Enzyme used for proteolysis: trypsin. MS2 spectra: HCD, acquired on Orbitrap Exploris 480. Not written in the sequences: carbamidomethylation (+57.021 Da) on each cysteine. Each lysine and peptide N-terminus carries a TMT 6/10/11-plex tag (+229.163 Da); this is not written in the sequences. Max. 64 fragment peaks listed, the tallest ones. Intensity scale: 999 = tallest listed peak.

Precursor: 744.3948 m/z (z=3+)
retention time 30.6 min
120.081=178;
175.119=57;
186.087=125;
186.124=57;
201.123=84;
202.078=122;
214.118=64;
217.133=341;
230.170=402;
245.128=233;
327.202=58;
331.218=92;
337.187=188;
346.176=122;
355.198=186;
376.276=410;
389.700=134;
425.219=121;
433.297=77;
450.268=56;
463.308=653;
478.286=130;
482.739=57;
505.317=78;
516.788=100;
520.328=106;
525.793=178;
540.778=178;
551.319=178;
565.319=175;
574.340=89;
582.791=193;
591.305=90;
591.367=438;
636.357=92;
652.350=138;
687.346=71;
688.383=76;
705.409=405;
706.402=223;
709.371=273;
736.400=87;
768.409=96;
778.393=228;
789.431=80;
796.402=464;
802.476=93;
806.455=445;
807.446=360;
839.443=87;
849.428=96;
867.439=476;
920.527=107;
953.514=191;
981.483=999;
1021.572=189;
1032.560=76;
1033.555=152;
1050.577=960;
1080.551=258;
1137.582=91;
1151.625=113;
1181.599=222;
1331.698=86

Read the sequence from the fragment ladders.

The 3+ precursor ion, m/z 744.3948, has neutral mass 2230.163 Da.

With water plus a proton (19.018) as the starting point, the y ladder from the C-terminus reads:
y1 376.276: +357.258 = K(+229.16)
y2 463.308: +87.032 = S
y3 591.367: +128.059 = Q
y4 705.409: +114.042 = N
y5 806.455: +101.046 = T
y7 1050.577: +244.122 = possibly F + P, or L/I + M (order not shown)
y8 1151.625: +101.048 = T
MH+ - last y ion: 1079.54 = a gap (residues unknown)

The b ladder begins at 1.007 (a proton) and is read from the N-terminus:
b1 331.218: +330.211 = T with the terminal +229.16
b2 478.286: +147.068 = F
b3 565.319: +87.033 = S
b4 652.350: +87.031 = S
b5 709.371: +57.021 = G
b6 796.402: +87.031 = S
b7 867.439: +71.037 = A
b8 981.483: +114.044 = N
b9 1080.551: +99.068 = V
b10 1181.599: +101.048 = T

Reading, N- to C-terminus: TFSSGSANVT{244.122}TNQSK (unresolved stretches are given as masses).

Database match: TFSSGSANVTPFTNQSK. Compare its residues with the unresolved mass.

244.122 = PF (calculated 244.121)
The peptide's calculated mass is 2230.164 Da.

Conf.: very high
Interpreted peaks:
F immonium: 120.081
int AN: 186.087
int NV-28: 186.124
int VT: 201.123
int NV: 214.118
int PF-28: 217.133
whole tag: 230.170
int PF: 245.128
b1: 331.218
int TPF: 346.176
y1: 376.276
y2: 463.308
b2: 478.286
y7-18^2+: 516.788
y7^2+: 525.793
b3: 565.319
y3-17: 574.340
y3: 591.367
b4: 652.350
y4-17: 688.383
y4: 705.409
b5: 709.371
a6: 768.409
b6-18: 778.393
y5-17: 789.431
b6: 796.402
y5: 806.455
a7: 839.443
b7-18: 849.428
b7: 867.439
b8: 981.483
y7-18: 1032.560
y7-17: 1033.555
y7: 1050.577
b9: 1080.551
y8: 1151.625
b10: 1181.599